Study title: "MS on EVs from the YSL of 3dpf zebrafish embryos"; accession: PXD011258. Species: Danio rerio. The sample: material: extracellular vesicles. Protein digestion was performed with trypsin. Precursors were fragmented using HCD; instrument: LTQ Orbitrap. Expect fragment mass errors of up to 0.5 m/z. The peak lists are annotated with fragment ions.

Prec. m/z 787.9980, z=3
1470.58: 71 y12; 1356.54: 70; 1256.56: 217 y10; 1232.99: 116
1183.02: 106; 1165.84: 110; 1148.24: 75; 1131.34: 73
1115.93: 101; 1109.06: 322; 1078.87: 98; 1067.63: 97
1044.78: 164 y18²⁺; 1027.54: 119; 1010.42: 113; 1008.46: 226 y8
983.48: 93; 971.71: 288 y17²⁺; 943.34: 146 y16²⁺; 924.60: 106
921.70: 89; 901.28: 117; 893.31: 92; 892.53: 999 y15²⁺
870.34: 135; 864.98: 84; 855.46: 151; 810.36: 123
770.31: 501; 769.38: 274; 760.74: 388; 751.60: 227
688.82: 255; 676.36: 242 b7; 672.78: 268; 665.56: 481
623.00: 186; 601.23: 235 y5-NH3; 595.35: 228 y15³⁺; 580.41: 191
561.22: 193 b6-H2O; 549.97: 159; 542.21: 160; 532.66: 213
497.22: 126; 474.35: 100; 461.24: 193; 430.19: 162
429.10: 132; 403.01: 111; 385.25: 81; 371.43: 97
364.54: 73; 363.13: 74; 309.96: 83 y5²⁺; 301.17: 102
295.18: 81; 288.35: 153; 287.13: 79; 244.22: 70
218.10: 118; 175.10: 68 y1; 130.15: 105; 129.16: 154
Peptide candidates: {"EGSM(+15.99)GTPDTDVFTC(+57.02)TEEGEKR": 0.99}
Molecular formula: C94H148N26O41S2 | Monoisotopic mass: 2360.9737 Da | Intensity explained: 29% | Bond coverage: 10 of 20 | Source protein: 26S proteasome non-ATPase regulatory subunit 12 (psmd12, Q8AW07) | Residues: 330-350 | Taxon: Danio rerio